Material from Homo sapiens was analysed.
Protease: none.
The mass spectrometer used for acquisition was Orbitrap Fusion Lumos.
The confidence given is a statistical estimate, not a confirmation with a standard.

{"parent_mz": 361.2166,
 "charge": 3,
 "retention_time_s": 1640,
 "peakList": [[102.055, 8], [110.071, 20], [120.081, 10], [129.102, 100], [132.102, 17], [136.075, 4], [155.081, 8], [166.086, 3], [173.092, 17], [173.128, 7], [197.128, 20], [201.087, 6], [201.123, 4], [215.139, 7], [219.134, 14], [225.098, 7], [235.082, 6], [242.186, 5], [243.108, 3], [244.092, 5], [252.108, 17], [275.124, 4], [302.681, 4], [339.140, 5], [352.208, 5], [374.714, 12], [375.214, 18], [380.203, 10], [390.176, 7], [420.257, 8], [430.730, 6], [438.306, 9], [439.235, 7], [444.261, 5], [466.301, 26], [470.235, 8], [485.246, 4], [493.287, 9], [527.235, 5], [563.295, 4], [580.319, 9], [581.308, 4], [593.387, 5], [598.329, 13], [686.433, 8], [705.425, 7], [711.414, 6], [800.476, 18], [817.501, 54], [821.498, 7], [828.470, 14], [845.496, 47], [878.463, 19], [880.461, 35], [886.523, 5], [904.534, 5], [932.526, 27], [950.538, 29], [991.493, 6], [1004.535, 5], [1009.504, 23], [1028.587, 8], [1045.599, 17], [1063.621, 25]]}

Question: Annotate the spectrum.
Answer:
* 132.102 = y1 +L
* 219.134 = y2 +S
* 470.235 = y4 +NH
* 598.329 = y5 +K
* 711.414 = y6 +I
* 420.257 = y7^2 +K
* 950.538 = b8
* 201.123 = y2-H2O
* 580.319 = y5-H2O
* 581.308 = y5-NH3
* 821.498 = y7-H2O
* 466.301 = b4-H2O
* 845.496 = b7-H2O
* 932.526 = b8-H2O
* 102.055 = a1
* 215.139 = a2
* 339.140 = int. NHS
* 380.203 = int. KNH
* 493.287 = int. IKNH
* 110.071 = immonium H

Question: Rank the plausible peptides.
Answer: {"ELKIKNHSL": "99%"}

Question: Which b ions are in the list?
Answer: b8.

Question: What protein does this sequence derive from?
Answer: Coiled-coil domain-containing protein 18 (CCDC18, Q5T9S5), residues 770 to 778.

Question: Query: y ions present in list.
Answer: y1, y2, y4, y5, y6 and y7.